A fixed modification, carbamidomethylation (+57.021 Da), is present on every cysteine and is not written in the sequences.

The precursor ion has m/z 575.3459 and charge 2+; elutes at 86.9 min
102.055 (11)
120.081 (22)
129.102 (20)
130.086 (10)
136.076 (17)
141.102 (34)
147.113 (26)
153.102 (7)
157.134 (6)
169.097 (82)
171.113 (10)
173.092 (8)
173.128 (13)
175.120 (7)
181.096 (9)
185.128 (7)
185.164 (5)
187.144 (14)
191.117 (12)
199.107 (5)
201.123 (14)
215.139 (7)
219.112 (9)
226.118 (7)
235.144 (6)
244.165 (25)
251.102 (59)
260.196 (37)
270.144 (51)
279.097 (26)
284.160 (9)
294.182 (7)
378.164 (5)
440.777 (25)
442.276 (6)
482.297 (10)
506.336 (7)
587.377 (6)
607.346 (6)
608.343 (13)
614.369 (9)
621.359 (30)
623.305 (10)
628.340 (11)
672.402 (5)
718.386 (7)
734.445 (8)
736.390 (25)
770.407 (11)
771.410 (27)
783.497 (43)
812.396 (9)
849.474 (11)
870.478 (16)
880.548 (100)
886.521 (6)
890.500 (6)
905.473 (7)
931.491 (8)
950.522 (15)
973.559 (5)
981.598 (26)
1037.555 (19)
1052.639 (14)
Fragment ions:
129.10  y1-18
130.09  y1-17
141.10  a2
147.11  y1
169.10  b2
171.11  TP-28 internal
173.09  AT internal
181.10  TP-18 internal
199.11  TP internal
260.20  y2
270.14  b3
294.18  PPV internal
440.78  y8^2
482.30  y9-18^2
506.34  PPVLV internal
587.38  y5
621.36  PPVLVD internal
783.50  y7
880.55  y8
890.50  b9
981.60  y9
1052.64  y10
Candidate peptides:
  PATPPVLVDIK, probability 99%
PTMs: none | Mass error: -2.8 ppm
Likely co-fragmented peptide: ISTLLDM[Oxidation]TLK (2+), giving b2 201.12, y5 623.31, y6 736.39, y7 849.47, y8 950.52, y9 1037.56

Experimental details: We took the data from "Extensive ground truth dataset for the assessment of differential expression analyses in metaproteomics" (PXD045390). Digestion of the proteins employed trypsin. The instrument was Orbitrap Exploris 480, and the fragmentation method was HCD.